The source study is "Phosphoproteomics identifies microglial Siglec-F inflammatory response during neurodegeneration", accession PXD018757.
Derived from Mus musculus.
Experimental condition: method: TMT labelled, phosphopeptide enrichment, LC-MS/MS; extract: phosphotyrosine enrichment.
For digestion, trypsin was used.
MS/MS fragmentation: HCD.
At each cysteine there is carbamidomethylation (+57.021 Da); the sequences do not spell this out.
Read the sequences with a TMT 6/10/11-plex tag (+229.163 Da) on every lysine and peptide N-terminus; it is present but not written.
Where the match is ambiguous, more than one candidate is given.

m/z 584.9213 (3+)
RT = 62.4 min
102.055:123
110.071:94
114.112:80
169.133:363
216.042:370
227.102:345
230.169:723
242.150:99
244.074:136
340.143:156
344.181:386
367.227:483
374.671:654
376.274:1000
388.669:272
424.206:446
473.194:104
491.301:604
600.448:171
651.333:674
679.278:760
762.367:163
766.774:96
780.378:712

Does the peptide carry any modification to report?
Yes, phosphorylation on Y2 and phosphorylation on S3.

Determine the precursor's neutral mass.
Mass (neutral) 1751.742 Da, computed as (m/z − 1.00728) × 3.

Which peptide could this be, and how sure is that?
HY[Phospho]S[Phospho]PVECDK [99%]

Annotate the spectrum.
imm. E at 102.055, imm. H at 110.071, imm. Y(ph) at 216.042, whole tag at 230.169, b3-H3PO4++ at 340.143, b1+ at 367.227, y1+ at 376.274, b4-H3PO4++ at 388.669, y2+ at 491.301, y3+ at 651.333, b3-H3PO4+ at 679.278, y4-H2O+ at 762.367, y4+ at 780.378

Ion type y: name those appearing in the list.
y1, y2, y3 and y4.